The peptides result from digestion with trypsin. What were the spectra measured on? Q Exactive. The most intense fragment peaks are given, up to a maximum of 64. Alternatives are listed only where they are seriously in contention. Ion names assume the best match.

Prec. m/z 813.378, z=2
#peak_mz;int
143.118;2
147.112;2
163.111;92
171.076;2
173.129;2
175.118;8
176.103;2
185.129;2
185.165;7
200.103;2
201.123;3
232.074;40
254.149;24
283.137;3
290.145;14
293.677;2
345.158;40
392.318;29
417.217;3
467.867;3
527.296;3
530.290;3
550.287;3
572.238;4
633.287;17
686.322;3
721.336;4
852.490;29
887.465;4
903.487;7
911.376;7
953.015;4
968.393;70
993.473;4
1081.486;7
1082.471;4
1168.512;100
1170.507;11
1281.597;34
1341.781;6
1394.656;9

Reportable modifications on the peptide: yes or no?
Yes, record carbamidomethylation on C2 and deamidation on N12.

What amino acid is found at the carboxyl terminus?
Residue: arginine (R).

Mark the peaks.
175.118 (y1), 290.145 (y2), 633.287 (y5), 911.376 (y7), 968.393 (y8), 1081.486 (y9), 1168.512 (y10), 1281.597 (y11), 1394.656 (y12), 232.074 (b2), 345.158 (b3), 993.473 (b9), 173.129 (internal-IS-CO), 201.123 (internal-IS)

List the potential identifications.
AC[+57.0215]LISLGYDVEN[+0.9840]DR
P(correct): 98%